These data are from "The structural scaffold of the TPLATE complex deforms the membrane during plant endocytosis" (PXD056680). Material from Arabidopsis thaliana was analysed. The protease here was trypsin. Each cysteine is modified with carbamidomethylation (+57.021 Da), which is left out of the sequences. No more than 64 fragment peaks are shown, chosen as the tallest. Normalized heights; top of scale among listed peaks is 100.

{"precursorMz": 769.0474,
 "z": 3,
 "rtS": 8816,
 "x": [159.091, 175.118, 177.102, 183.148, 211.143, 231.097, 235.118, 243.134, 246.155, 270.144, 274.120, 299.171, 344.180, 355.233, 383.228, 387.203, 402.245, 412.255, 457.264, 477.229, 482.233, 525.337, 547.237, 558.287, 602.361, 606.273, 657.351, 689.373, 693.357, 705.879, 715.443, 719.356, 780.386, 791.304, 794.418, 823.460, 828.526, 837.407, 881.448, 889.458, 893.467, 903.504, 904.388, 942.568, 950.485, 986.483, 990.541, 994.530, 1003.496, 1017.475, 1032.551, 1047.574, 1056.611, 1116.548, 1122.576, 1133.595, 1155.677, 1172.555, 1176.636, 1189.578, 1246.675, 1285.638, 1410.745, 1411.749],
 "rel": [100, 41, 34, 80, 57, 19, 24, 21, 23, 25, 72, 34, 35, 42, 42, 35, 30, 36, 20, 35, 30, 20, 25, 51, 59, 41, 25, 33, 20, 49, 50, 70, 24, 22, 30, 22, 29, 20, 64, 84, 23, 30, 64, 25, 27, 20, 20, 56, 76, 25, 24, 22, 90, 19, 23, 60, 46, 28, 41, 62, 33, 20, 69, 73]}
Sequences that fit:
- ICLCLDEIVWNGLLENTDK (prob. 0.99)
Elemental formula: C100H161N25O33S2 | Bond coverage: 11 of 18 | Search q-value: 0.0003 | Stretches of unproven order: I1-C2, L5-E7, G12-L13, N16-K19
Peak annotations: 159.09 is Imm-W, 889.46 is y8, 1003.50 is y9, 274.12 is b2, 719.36 is y6, 904.39 is b7, 1189.58 is y10, 606.27 is y5, 387.20 is b3, 477.23 is y4, 1172.56 is y10-17, 547.24 is b4, 1017.48 is b8, 986.48 is y9-17, 1116.55 is b9